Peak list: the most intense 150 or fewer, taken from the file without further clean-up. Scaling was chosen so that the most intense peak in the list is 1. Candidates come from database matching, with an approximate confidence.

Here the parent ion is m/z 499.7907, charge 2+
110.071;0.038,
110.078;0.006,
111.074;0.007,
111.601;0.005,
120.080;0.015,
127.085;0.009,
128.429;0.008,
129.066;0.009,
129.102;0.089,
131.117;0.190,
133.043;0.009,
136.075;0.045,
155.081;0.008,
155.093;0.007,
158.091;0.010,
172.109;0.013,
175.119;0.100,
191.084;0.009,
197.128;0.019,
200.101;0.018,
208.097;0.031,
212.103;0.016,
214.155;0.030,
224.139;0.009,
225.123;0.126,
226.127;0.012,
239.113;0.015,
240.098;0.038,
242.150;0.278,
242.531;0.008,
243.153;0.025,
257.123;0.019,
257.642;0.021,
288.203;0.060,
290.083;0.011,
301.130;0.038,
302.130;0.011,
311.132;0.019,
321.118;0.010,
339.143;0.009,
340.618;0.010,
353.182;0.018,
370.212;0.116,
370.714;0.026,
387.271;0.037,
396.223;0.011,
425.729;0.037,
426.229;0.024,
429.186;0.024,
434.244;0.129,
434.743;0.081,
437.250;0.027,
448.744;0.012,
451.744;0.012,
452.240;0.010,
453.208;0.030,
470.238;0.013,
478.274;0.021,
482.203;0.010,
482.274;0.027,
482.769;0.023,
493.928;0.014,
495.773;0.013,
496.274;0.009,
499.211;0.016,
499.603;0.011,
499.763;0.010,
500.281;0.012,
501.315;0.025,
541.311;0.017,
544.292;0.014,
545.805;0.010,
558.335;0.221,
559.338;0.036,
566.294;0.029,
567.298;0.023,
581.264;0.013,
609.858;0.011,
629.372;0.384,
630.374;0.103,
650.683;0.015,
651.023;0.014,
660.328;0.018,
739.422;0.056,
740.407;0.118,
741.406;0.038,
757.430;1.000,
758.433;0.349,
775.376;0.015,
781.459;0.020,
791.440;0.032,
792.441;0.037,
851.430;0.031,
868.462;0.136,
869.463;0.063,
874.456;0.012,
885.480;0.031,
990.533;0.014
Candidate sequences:
#1 LQQAGNVLR, confident, 99%
Mods: none; Precursor error: -0.0 ppm; Backbone bonds with an ion: 6 of 8; Source protein: UPF0449 protein C19orf25 (C19orf25, Q9UFG5); Position in protein: 76-84; Taxon: Homo sapiens; Measured neutral mass: 997.567 Da; Residues whose order the peaks leave open: L1-Q2, G5-N6
Explained peaks:
internal AG: 129.066
y1-17: 158.091
internal QA-28: 172.109
y1: 175.119
internal QA: 200.101
a2: 214.155
b2-18: 224.139
b2-17: 225.123
b2-17 iso1: 226.127
b2: 242.150
b2 iso1: 243.153
internal QQ: 257.123
y2: 288.203
b3-17: 353.182
b3: 370.212
y3: 387.271
y5-17: 541.311
y5: 558.335
y5 iso1: 559.338
y6: 629.372
y6 iso1: 630.374
y7-17: 740.407
y7-17 iso1: 741.406
y7: 757.430
y7 iso1: 758.433
y8-17: 868.462
y8-17 iso1: 869.463

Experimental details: Taxonomy: Homo sapiens. Conditions of this sample: strain: HAP1; material: cells; genotype: ADO knockout, transfected with JUNB-FLAG plasmid; health: chronic myelogenous leukemia derived cell line; treatment: non-targeting control siRNA; dose: 25 nM siRNA; medium: IMDM; extract: JUNB-FLAG immunoprecipitation (Flag-Trap), Arg-C digest. Instrument = Orbitrap Eclipse; fragmentation = HCD.